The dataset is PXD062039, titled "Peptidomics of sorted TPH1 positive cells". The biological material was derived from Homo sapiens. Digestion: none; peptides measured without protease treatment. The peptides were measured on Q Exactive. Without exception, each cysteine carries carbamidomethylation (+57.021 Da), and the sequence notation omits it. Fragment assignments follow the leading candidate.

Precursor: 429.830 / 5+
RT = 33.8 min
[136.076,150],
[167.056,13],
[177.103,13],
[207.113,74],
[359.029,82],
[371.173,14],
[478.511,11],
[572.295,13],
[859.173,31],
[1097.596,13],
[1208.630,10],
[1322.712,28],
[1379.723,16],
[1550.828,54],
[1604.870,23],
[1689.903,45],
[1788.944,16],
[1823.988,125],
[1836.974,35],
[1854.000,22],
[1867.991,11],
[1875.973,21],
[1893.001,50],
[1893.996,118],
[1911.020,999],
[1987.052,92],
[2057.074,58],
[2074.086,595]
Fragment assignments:
- 1550.828: y14
- 1854.000: y16 +FR
- 1911.020: y17 +G
- 2074.086: y18 +Y
- 1097.596: y9-17
- 1322.712: y11-17
- 1379.723: y12-17
- 1689.903: y15-17
- 1836.974: y16-17
- 1893.001: y17-18
- 1893.996: y17-17
- 2057.074: y18-17
- 207.113: a2
- 136.076: imm. Y
Assignment: AYGFRGPGPQLRRGWRPSS (uncertain, 60%)
Measured neutral mass: 2144.114 Da